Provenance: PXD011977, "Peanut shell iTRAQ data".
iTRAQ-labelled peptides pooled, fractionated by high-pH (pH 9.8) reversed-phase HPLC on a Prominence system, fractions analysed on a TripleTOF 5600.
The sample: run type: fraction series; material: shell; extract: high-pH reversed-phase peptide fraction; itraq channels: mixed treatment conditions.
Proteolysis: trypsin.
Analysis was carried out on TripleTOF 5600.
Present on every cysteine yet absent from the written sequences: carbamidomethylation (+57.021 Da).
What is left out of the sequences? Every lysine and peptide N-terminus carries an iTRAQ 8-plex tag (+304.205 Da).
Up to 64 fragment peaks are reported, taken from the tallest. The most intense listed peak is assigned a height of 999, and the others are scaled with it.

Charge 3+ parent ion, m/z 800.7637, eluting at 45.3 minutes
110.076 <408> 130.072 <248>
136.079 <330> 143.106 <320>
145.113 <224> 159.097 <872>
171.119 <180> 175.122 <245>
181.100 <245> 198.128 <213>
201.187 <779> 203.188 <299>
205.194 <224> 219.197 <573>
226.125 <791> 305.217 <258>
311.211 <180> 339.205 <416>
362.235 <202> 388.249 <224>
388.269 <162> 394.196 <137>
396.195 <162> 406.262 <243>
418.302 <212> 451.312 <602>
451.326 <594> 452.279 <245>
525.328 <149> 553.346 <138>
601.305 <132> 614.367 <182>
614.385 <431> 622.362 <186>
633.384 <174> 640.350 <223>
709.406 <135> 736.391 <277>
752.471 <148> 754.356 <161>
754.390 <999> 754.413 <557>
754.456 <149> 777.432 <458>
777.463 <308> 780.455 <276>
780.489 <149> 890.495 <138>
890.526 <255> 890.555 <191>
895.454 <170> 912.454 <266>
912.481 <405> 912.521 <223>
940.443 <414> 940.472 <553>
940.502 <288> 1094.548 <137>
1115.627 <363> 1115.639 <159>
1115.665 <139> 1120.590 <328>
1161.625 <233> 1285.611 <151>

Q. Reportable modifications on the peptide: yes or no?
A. Negative.

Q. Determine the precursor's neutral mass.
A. Take the m/z, subtract 1.00728, multiply what remains by 3, and you get 2399.269 Da.

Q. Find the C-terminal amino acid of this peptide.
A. K, that is, lysine.

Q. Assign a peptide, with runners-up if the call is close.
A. TFSNWPTFPQLYYK
Confidence: high, 99%

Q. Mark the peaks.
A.
* 406.262 = b1
* 451.312 = y1
* 525.328 = a2
* 614.385 = y2
* 622.362 = b3-H2O
* 640.350 = b3
* 736.391 = b4-H2O
* 754.413 = b4
* 777.432 = y3
* 890.526 = y4
* 912.481 = a5
* 940.472 = b5
* 1115.639 = y6
* 1120.590 = b7-H2O

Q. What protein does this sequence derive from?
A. Thioredoxin domain-containing protein (Ahy_B03g063225, A0A444ZWJ4), residues 453 to 466 (shared; other genes: 1).

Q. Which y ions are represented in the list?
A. y1, y2, y3, y4 and y6.

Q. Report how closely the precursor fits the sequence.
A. Error in ppm: -3.4 (calculated m/z 800.7665).

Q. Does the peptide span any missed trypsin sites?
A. No.